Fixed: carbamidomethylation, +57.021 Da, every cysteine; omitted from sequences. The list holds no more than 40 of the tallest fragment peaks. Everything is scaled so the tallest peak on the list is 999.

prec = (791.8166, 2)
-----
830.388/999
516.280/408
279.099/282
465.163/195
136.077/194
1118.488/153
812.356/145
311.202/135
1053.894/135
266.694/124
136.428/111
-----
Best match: YDADCQPGCPSGQK
Confidence in the match: 0.90
Other contenders: none
Mods: only the fixed ones | Matched intensity: 77% | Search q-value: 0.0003 | Protein match: Uncharacterized protein (KIW84_061052, A0A9D4W3W9) | Protein positions: 43-56 | Organism: Pisum sativum | Precursor neutral mass: 1581.619 Da
Interpreted peaks: 830.388 [y8], 516.280 [y5], 279.099 [b2], 465.163 [b4], 136.077 [immonium Y], 1118.488 [y10]

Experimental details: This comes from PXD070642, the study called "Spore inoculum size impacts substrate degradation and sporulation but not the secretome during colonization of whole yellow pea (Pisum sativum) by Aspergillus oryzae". The study covers Lathyrus oleraceus and Aspergillus oryzae RIB40. The sample: material: aqueous extract of colonized pea; time: 7 days; medium: whole yellow pea (solid-state fermentation). Proteins were proteolysed with trypsin. The mass spectrometer used for acquisition was Orbitrap Exploris 480.